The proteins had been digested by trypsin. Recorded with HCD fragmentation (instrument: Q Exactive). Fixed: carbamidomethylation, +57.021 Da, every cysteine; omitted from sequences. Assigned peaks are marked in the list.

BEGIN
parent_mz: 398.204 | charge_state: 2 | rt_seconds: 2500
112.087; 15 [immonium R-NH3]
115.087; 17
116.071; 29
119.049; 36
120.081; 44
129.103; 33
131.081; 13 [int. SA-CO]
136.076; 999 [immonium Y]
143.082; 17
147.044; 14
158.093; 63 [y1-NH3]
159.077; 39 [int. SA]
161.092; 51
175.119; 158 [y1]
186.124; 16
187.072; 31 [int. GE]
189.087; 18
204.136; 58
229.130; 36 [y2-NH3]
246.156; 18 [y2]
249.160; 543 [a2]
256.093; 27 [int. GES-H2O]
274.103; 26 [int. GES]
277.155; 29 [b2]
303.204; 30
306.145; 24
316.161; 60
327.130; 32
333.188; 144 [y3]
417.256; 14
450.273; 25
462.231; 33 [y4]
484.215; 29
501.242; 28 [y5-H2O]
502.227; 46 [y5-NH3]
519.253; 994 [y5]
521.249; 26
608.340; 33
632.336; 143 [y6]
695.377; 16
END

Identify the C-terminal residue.
Arginine, R.

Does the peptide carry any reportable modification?
No, none to report.

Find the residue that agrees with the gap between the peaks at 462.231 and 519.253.
The match is glycine (G): gap 57.022, residue mass 57.021.

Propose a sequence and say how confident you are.
YIGESAR (0.99)
Apparently also in the isolation window: TSSAFVGK, charge 2, m/z 398.71; its peaks: b2 189.087, y2 204.136, y3 303.204, y4 450.273, y6 608.340, y7 695.377